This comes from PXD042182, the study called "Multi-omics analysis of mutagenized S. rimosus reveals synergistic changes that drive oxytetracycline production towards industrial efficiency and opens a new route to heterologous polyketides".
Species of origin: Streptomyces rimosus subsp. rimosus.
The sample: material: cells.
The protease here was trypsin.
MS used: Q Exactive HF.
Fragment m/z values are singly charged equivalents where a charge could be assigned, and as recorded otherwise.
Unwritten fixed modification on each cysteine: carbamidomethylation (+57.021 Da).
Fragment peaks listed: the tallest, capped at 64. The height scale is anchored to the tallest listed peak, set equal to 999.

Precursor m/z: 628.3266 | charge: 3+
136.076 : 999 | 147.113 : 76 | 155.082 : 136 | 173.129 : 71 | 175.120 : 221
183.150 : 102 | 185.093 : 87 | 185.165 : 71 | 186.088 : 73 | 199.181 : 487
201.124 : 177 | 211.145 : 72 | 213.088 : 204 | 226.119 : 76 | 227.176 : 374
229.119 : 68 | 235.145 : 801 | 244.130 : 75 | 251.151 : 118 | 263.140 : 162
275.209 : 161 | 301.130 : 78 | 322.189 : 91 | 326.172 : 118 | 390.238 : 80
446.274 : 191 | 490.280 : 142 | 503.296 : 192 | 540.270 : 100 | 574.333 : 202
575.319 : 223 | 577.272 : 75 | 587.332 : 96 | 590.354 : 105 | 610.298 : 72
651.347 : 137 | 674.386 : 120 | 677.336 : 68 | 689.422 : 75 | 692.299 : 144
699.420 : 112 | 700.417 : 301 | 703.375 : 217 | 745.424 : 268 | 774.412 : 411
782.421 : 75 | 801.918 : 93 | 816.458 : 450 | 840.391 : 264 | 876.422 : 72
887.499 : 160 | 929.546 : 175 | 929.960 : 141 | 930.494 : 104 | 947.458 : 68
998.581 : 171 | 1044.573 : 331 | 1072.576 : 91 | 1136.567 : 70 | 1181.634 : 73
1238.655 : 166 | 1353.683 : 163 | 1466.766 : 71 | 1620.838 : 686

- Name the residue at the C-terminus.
  Arginine, written R.

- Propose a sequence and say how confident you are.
  1. YVGPIDGHDIAAVESALR (prob. 0.99)

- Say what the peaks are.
  175.120 y1; 446.274 y4; 575.319 y5; 674.386 y6; 745.424 y7; 816.458 y8; 929.546 y9; 1044.573 y10; 1181.634 y11; 1238.655 y12; 1353.683 y13; 1466.766 y14; 782.421 y15²⁺; 1620.838 y16; 263.140 b2; 801.918 y16-H2O²⁺; 235.145 a2; 155.082 internal GP; 183.150 internal PI-CO; 201.124 internal ID-CO; 211.145 internal PI; 229.119 internal ID; 326.172 internal PID; 136.076 immonium Y

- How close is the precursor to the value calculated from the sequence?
  Taking 628.3268 as the calculated m/z, the error equals -0.3 ppm.

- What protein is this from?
  1-deoxy-D-xylulose-5-phosphate synthase (dxs1, A0ABY3YZF5), residues 247 to 264.

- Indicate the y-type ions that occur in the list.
  y1, y4, y5, y6, y7, y8, y9, y10, y11, y12, y13, y14, y15 and y16.

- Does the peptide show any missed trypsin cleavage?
  Count: 0.